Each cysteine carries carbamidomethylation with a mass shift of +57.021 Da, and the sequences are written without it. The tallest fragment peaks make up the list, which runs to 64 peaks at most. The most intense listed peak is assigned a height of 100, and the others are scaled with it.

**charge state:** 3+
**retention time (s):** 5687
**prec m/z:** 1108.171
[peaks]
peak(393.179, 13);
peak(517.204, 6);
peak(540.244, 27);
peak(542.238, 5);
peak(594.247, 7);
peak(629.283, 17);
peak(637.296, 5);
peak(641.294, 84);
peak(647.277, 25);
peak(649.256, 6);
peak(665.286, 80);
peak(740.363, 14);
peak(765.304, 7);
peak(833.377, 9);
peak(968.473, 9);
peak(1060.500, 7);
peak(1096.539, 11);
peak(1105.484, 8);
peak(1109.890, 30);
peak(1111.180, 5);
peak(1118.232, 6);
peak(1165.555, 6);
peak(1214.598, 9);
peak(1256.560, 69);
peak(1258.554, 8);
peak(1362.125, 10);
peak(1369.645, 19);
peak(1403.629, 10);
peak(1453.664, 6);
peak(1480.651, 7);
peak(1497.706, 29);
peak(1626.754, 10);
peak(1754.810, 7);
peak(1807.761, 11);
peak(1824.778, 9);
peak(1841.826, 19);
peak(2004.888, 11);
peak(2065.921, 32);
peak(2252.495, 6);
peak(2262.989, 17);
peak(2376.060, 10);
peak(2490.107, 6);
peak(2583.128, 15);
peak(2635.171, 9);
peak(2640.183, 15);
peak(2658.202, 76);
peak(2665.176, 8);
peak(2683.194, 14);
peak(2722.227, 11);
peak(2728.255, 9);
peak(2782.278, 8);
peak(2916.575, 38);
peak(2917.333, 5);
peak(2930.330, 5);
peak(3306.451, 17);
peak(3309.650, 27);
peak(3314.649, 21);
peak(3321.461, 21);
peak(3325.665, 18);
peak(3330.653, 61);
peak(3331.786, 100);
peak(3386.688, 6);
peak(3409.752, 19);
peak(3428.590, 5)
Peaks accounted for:
ion	m/z
y3 +MDK	393.179
y4 +F	540.244
y5 +T	641.294
y6 +V	740.363
y8 +DL	968.473
y9 +Q	1096.539
y10 +C	1256.560
y11 +I	1369.645
y12 +Q	1497.706
y13 +E	1626.754
y14 +Q	1754.810
y15 +S	1841.826
y16 +Y	2004.888
y18 +EE	2262.989
y19 +I	2376.060
y20 +N	2490.107
y22 +PA	2658.202
y25 +STA	2917.333
b6	594.247
b7 +A	665.286
b9 +PA	833.377
b11 +NI	1060.500
b23	2583.128
b26 +VTF	2930.330
y22-H2O	2640.183
b7-H2O	647.277
b17-H2O	1807.761
b24-NH3	2665.176
a7	637.296
int. ICQD	517.204
Suggested sequence: GYGQSTAPANIEEYSQEQICQDLVTFMDK, near certain, 99%
Molecular formula: C142H216N36O52S2
Intensity explained: 53%
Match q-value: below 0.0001
Measured neutral mass: 3321.491 Da

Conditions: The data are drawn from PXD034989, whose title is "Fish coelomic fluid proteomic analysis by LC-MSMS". Proteins were digested with trypsin. These spectra were measured on timsTOF Pro.